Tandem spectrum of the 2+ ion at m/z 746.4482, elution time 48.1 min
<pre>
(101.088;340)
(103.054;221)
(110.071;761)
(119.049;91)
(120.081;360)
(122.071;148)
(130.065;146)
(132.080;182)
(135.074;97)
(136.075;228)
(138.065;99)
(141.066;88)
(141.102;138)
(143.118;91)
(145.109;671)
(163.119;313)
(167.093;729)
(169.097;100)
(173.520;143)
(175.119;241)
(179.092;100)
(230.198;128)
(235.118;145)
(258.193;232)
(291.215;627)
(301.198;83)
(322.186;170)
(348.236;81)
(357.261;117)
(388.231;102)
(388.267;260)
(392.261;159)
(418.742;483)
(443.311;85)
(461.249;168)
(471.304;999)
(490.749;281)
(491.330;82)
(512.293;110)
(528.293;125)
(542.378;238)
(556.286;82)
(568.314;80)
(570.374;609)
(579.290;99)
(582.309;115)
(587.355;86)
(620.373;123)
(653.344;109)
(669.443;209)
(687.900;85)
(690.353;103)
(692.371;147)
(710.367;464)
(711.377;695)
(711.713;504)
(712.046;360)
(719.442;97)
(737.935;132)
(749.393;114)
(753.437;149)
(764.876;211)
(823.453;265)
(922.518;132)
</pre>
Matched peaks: 471.304: b3+, 110.071: imm. H, 145.109: tag ion, 570.374: b4+, 710.367: y6+, 823.453: y7+, 175.119: y1+, 542.378: a4+, 258.193: b1+, 669.443: b5+, 922.518: y8+, 737.935: prec-NH3++, 230.198: a1+, 357.261: b2+, 582.309: y4+, 653.344: y5+, 388.231: y3+, 443.311: a3+, 568.314: y10++
Possible identities:
  (+144.10)-LVNVVLGAH(+57.02)NVR (90%)
Precursor mass error: +1.0 ppm | Bond coverage: 10 of 11 | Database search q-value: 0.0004 | Protein match: Myeloblastin (PRTN3, P24158) | Position in protein: 80-91 | Neutral mass: 1490.882 Da | Residues the ladder does not order: N10-V11

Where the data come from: Sampled organism(s): Homo sapiens. Pooled tissue disrupted in liquid nitrogen, lysed in 0.5% SDS/100 mM TEAB, BCA assay; serum pooled and depleted with MARS-14 column; iTRAQ labelling; LC-MS/MS on LTQ Orbitrap. Conditions of this sample: material: brain vessel tissue; groups in itraq mix: control and three intracranial aneurysm subgroups (pooled). The digest was prepared with trypsin. Spectra were recorded on LTQ Orbitrap using HCD fragmentation.